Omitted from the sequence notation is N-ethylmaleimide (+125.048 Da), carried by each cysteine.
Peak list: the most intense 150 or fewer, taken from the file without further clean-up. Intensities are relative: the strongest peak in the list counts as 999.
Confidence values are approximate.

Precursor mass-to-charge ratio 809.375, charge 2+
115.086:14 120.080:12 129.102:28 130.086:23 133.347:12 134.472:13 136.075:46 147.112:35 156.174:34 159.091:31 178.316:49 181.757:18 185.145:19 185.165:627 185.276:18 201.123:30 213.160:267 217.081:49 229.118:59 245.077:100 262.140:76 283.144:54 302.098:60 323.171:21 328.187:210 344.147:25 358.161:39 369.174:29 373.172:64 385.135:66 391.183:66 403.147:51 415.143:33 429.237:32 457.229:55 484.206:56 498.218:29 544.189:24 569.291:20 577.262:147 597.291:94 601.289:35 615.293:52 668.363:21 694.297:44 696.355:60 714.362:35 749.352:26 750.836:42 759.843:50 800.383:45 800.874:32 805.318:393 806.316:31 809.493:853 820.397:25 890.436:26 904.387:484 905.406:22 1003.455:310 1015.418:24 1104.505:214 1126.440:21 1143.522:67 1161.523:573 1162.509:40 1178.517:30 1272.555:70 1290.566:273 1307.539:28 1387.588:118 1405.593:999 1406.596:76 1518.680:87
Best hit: VLDEGTVVCWEDK (confidence 99%)
Modified residues: only the fixed ones; Chemical formula: C71H108N16O25S; Monoisotopic mass: 1616.7392 Da; Backbone bonds with an ion: 12 of 12; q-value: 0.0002; Neutral mass: 1616.735 Da; Order not fixed by the main ion series: none
Annotation:
129.102,y1-H2O
130.086,y1-NH3
147.112,y1
159.091,immonium W
185.165,a2
201.123,internal TV
213.160,b2
217.081,internal DE-CO
229.118,internal LD
245.077,internal DE
262.140,y2
302.098,internal DEG
328.187,b3
358.161,internal LDE
373.172,y3-H2O
391.183,y3
403.147,internal DEGT
415.143,internal CW
429.237,a4
457.229,b4
544.189,internal CWE
577.262,y4
597.291,b6-H2O
615.293,b6
694.297,y11-H2O++
696.355,b7-H2O
714.362,b7
750.836,y12-H2O++
759.843,y12++
805.318,y5
806.316,y5 13C
904.387,y6
1003.455,y7
1104.505,y8
1143.522,y9-H2O
1161.523,y9
1272.555,y10-H2O
1290.566,y10
1387.588,y11-H2O
1405.593,y11
1406.596,y11 13C
1518.680,y12

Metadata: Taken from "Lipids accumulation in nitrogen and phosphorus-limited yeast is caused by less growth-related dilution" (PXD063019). Organisms in this study: Yarrowia lipolytica and Rhodotorula toruloides. The sample: strain: IFO0880; material: cells; method: label-free data-dependent acquisition, Orbitrap Fusion Lumos. The peptides come from proteins digested with trypsin. Fragmentation technique: HCD.